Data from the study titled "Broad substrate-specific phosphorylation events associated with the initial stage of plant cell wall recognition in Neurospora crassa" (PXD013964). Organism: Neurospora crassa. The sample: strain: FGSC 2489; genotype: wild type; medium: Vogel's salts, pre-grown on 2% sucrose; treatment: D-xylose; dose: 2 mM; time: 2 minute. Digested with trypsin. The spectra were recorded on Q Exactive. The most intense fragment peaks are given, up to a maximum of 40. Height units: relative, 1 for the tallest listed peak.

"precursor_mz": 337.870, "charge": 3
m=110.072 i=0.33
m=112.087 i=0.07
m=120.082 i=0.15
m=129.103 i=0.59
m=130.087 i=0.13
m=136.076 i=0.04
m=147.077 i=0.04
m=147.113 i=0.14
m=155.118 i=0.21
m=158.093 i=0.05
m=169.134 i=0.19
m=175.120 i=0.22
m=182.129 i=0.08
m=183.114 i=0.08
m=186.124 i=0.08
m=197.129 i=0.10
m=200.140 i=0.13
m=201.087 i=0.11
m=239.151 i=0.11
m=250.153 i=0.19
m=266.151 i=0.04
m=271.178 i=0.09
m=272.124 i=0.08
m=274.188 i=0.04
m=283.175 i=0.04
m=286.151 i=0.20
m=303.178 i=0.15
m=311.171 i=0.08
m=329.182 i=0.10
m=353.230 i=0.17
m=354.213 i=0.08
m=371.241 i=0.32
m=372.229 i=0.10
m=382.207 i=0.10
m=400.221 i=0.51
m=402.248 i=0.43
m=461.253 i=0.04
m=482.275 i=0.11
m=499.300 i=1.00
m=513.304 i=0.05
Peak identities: y1 +Q (147.077), y2 +R (303.178), y3 +V (402.248), y4 +P (499.300), y4^2 (250.153), b2 +KA (200.140), b3 +E (329.182), b4 +A (400.221), b5 +L (513.304), y2-NH3 (286.151), y4-NH3 (482.275), b2-H2O (182.129), b2-NH3 (183.114), b3-H2O (311.171), b4-H2O (382.207), PV-CO internal (169.134), PV internal (197.129), AE internal (201.087), AEA internal (272.124), PVR internal (353.230), imm R-NH3 (112.087)
Suggested sequence: KAEALPVRQ (very strong)
Backbone bonds with an ion: 7 of 8
Source protein: Serine--tRNA ligase, cytoplasmic (NCU01443, Q7RWF9)
Residues: 457-465
Taxon: Neurospora crassa
Order taken from the database: K1-A2